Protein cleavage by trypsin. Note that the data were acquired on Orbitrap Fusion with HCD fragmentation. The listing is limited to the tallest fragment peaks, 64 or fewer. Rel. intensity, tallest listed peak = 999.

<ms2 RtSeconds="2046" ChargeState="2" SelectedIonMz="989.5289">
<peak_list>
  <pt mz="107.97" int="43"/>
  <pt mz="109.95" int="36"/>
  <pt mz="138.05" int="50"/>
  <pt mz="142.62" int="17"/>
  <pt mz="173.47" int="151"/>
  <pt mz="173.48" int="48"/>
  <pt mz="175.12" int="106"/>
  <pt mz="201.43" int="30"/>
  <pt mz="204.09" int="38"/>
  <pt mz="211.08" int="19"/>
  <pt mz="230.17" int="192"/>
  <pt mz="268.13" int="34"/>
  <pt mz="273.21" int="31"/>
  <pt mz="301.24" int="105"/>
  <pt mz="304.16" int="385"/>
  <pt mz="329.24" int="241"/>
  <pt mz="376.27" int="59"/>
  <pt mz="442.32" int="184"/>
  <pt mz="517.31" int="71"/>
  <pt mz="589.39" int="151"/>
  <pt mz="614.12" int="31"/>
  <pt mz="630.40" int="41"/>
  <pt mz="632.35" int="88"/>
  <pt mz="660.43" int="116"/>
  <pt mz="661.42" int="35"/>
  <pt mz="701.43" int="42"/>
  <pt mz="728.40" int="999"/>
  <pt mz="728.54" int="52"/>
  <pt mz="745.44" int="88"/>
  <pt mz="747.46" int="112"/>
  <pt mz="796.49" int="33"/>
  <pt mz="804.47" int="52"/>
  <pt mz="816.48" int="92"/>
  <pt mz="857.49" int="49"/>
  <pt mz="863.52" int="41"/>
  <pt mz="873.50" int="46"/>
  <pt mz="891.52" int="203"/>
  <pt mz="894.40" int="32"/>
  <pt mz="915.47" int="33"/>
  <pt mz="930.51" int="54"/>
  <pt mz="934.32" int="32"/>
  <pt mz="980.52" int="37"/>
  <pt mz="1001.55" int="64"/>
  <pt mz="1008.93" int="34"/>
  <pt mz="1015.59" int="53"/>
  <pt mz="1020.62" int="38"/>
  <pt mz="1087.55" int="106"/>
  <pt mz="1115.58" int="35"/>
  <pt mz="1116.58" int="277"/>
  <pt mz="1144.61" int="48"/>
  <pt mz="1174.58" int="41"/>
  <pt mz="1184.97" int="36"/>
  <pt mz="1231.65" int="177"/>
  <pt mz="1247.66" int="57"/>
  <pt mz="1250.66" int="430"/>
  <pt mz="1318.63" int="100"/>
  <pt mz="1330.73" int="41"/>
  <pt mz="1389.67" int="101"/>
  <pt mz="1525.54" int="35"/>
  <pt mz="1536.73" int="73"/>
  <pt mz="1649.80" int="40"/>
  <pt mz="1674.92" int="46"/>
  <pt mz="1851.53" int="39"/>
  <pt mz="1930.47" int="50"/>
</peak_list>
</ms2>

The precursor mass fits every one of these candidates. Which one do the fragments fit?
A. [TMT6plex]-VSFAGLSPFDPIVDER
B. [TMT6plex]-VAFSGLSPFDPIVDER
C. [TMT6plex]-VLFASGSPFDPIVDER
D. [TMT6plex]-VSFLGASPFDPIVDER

Chosen: C ([TMT6plex]-VLFASGSPFDPIVDER). Matched b and y ions by option: 11 for A, 11 for B, 18 for C and 11 for D.

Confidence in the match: 99%
Peak identities:
175.12	y1
230.17	whole tag
301.24	a1
304.16	y2
329.24	b1
442.32	b2
589.39	b3
660.43	b4
728.40	y6
747.46	b5
804.47	b6
863.52	a7
873.50	b7-H2O
891.52	b7
980.52	p-H2O²⁺
1087.55	y9
1174.58	y10
1250.66	b10
1318.63	y12
1389.67	y13
1536.73	y14
1649.80	y15
1674.92	b14